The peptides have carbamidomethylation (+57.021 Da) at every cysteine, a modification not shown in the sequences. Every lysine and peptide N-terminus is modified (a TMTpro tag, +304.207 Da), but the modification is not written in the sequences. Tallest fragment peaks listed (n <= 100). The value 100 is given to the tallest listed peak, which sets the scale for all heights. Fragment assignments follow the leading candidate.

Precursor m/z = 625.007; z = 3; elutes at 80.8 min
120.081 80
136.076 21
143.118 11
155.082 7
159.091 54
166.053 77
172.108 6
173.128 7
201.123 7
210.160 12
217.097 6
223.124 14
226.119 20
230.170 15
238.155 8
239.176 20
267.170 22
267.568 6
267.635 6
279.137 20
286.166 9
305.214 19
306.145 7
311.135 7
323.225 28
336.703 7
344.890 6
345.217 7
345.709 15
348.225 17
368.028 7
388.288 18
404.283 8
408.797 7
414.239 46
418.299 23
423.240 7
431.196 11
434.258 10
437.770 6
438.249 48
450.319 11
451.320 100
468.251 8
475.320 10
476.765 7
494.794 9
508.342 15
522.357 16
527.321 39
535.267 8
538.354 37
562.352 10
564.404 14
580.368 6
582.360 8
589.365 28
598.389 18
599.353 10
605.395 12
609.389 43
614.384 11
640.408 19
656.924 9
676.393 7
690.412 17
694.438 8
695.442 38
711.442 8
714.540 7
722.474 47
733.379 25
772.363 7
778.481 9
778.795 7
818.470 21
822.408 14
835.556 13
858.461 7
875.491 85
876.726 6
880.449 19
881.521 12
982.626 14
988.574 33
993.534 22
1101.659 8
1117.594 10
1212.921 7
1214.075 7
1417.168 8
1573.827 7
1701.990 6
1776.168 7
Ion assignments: 166.053 is y1+ | 279.137 is y2+ | 418.299 is b1+ | 475.320 is b2+ | 589.365 is b3+ | 690.412 is b4+ | 818.470 is b5+ | 875.491 is b6+ | 988.574 is b7+ | 1101.659 is b8+ | 858.461 is b6-NH3+ | 306.145 is int(SAF) | 120.081 is imm F | 305.214 is intact tag
Suggested sequence: LGNTQGIISAFSTIM(ox)
Estimated probability: 99%
Molecular formula: C76[13C]7H138N18[15N]2O26S; Source protein: ATP synthase peripheral stalk subunit OSCP, mitochondrial (Atp5po, Q9DB20); Position in protein: 118-132; Cleavage: one end was not made by the enzyme

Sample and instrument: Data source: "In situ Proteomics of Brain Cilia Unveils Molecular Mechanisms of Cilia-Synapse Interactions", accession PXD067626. Sampled organism(s): Mus musculus. The sample: extract: streptavidin-enriched biotinylated proteins; fraction: fraction 11. Protein digestion was performed with trypsin. Fragment ions were generated by HCD.